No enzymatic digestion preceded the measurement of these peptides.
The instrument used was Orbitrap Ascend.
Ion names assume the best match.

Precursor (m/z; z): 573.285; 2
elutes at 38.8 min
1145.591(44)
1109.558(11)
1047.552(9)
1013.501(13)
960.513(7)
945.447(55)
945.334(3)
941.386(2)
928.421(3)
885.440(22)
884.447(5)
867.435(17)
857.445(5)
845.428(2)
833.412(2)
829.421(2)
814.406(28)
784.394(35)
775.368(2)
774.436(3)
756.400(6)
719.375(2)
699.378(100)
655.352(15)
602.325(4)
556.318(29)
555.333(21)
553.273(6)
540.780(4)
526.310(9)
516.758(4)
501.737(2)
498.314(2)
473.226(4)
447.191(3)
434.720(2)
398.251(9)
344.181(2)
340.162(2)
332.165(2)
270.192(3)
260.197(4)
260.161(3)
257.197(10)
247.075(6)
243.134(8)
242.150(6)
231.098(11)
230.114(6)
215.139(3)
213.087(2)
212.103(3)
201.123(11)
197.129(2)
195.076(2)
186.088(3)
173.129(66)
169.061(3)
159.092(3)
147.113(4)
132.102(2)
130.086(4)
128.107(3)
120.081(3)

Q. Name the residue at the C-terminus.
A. It is lysine (K).

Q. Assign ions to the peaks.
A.
  147.11 y(1) +K
  602.33 y(5)
  699.38 y(6) +P
  814.41 y(7) +D
  945.45 y(8) +M
  473.23 y(8)++
  201.12 b(2) +SI
  332.17 b(3) +M
  447.19 b(4) +D
  130.09 y(1)-NH3
  928.42 y(8)-NH3
  173.13 a(2)
  212.10 int. PN
  213.09 int. DP
  247.08 int. MD
  340.16 int. PNQ
  553.27 int. PNQNV

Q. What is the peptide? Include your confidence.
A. SIMDPNQNVK, 0.99

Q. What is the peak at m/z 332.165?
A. The peak at m/z 332.165 is assigned to b(3), which represents the first 3 residues (SIM), charge 1+.

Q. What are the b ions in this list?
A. b2, b3 and b4.

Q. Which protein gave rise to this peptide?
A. Rho-related GTP-binding protein RhoE (RND3, P61587), residues 14 to 23.

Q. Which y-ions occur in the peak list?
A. y1, y5, y6, y7 and y8.